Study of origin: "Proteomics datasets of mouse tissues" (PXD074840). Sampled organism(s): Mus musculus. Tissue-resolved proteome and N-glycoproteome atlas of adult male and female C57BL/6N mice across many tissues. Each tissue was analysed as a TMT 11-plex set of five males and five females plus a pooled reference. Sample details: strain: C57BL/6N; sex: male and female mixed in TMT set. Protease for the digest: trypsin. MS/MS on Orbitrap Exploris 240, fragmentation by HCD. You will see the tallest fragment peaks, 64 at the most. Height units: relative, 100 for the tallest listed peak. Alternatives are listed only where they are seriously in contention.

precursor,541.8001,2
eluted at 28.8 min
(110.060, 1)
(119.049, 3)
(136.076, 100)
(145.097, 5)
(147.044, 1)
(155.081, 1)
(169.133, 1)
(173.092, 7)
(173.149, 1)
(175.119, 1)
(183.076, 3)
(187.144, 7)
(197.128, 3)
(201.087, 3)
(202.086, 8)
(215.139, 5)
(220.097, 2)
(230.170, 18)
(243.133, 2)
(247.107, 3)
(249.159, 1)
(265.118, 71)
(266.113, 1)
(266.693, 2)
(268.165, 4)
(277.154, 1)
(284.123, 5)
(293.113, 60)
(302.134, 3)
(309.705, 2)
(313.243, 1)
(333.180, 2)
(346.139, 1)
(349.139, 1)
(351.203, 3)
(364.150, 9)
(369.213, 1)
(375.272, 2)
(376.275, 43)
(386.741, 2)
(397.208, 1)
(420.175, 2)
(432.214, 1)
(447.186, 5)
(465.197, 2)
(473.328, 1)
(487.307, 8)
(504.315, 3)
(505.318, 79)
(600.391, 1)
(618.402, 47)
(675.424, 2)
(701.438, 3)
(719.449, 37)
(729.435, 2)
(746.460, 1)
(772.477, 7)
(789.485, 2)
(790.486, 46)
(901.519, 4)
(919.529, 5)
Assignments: y1 +K[TMT6plex] = 376.275, y2 +E = 505.318, y3 +L = 618.402, y4 +T = 719.449, y5 +A = 790.486, y6 +E = 919.529, b2 +YE = 293.113, b3 +A = 364.150, b4 +T = 465.197, y2-H2O = 487.307, y3-H2O = 600.391, y4-H2O = 701.438, y5-H2O = 772.477, y5-H2O^2 = 386.741, y6-H2O = 901.519, b3-H2O = 346.139, b4-H2O = 447.186, a2 = 265.118, int(AT-CO) = 145.097, int(AT-H2O) = 155.081, int(AT) = 173.092, int(EA-H2O) = 183.076, int(TL-CO) = 187.144, int(TL-H2O) = 197.128, int(EA) = 201.087, int(TL) = 215.139, int(LE) = 243.133, int(EAT-H2O) = 284.123, int(EAT) = 302.134, imm Y = 136.076, cleaved tag = 230.170
Proposed sequence: YEATLEK[TMT6plex] (99%)
PTMs: a TMT 6/10/11-plex tag on K7
Chemical formula: C46[13C]4H80N9[15N]O16
Intensity explained: 91%
Protein match: Albumin (Alb, P07724)
Position in protein: 377-383
Taxon: Mus musculus
Order taken from the database: none